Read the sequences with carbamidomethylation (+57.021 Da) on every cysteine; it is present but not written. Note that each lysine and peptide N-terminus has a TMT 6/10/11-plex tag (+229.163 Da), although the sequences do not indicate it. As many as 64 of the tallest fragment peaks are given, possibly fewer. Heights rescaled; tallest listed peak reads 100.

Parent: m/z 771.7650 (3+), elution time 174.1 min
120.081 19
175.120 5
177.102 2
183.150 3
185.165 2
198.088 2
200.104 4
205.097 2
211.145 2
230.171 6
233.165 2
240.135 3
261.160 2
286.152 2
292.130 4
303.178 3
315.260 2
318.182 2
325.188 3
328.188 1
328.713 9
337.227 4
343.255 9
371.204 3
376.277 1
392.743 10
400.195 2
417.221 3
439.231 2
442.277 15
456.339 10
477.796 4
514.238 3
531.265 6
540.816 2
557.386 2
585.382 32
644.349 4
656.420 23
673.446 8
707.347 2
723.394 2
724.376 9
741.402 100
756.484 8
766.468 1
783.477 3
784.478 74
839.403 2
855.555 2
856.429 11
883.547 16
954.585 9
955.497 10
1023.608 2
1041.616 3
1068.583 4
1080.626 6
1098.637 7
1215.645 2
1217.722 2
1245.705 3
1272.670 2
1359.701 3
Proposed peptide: LLEAQVASGFLVDPLNNQR (prob. 99%)
Modifications: only the fixed ones; Elemental formula: C100[13C]4H170N27[15N]O31; Bond coverage: 18 of 18; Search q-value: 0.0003; Protein: Epiplakin (EPPK1, P58107); Neutral mass: 2312.273 Da; Residues the ladder does not order: none
Identified fragments:
120.081 19 immonium F
175.120 5 y1
177.102 2 int(GF-CO)
183.150 3 int(PL-CO)
185.165 2 ?
198.088 2 ?
200.104 4 int(AQ)
205.097 2 int(GF)
211.145 2 int(PL)
230.171 6 cleaved tag
233.165 2 int(FL-CO)
240.135 3 ?
261.160 2 int(FL)
286.152 2 y2-NH3
292.130 4 int(SGF)
303.178 3 y2
315.260 2 a1
318.182 2 int(GFL)
325.188 3 int(PLN)
328.188 1 int(LVD)
328.713 9 ?
337.227 4 ?
343.255 9 b1
371.204 3 y6++
376.277 1 ?
392.743 10 ?
400.195 2 y3-NH3
417.221 3 y3
439.231 2 int(PLNN)
442.277 15 ?
456.339 10 b2
477.796 4 ?
514.238 3 y4-NH3
531.265 6 y4
540.816 2 ?
557.386 2 a3
585.382 32 b3
644.349 4 y5
656.420 23 b4
673.446 8 ?
707.347 2 ?
723.394 2 ?
724.376 9 y6-NH3
741.402 100 y6
756.484 8 a5
766.468 1 b5-H2O
783.477 3 ?
784.478 74 b5
839.403 2 y7-NH3
855.555 2 a6
856.429 11 y7
883.547 16 b6
954.585 9 b7
955.497 10 y8
1023.608 2 b8-H2O
1041.616 3 b8
1068.583 4 y9
1080.626 6 b9-H2O
1098.637 7 b9
1215.645 2 y10
1217.722 2 ?
1245.705 3 b10
1272.670 2 y11
1359.701 3 y12

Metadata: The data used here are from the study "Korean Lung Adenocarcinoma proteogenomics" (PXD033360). Sample source (organism): Homo sapiens. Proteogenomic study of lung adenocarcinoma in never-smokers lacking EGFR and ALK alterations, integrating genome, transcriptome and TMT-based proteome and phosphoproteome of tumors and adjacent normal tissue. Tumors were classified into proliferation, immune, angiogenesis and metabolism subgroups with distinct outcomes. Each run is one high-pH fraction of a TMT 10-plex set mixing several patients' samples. Sample conditions: material: lung tissue; clinical group: never-smoker lung adenocarcinoma without EGFR or ALK alteration; extract: tryptic peptides, high-pH reversed-phase fraction, global proteome; fraction: 12. Proteins were cut into peptides with trypsin. How were the spectra acquired? On Q Exactive, using HCD.